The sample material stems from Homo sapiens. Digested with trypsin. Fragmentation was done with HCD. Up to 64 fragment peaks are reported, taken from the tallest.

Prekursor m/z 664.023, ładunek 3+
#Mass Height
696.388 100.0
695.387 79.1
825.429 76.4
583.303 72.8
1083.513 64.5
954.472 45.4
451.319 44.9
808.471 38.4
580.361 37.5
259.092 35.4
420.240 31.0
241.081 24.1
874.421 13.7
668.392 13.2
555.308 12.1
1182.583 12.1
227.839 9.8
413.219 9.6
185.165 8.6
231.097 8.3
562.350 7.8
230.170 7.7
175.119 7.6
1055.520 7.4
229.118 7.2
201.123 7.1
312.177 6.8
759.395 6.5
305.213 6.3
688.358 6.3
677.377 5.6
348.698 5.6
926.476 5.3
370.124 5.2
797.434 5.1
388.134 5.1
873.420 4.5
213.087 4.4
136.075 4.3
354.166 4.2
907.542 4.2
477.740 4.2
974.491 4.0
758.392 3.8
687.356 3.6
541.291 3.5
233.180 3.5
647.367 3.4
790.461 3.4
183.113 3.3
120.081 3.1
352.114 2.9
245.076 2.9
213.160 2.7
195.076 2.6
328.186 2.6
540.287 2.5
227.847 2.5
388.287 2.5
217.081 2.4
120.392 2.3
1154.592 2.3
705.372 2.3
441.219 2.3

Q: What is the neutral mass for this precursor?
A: It is 1989.047 Da, since (m/z − 1.00728) × 3 gives that value.

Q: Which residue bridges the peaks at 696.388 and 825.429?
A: The residue matching the gap of 129.041 is glutamate (E), residue mass 129.043.

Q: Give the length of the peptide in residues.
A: Number of residues: 11.

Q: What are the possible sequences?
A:
#1 [TMTpro]-DYIEEEVIDEK[TMTpro] [99%]

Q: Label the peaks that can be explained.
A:
136.075 immonium Y
185.165 int VI-CO
201.123 int EV-CO
213.160 int VI
217.081 int DE-CO
229.118 int EV
231.097 int EE-CO
241.081 int EE-H2O
245.076 int DE
259.092 int EE
305.213 cleaved tag
328.186 int VID
370.124 int EEE-H2O
388.134 int EEE
420.240 b1
451.319 y1
555.308 a2
562.350 y2-H2O
580.361 y2
583.303 b2
668.392 a3
677.377 y3-H2O
695.387 y3
696.388 b3
790.461 y4-H2O
797.434 a4
808.471 y4
825.429 b4
907.542 y5
926.476 a5
954.472 b5
1055.520 a6
1083.513 b6
1154.592 a7
1182.583 b7

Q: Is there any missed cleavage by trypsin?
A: No.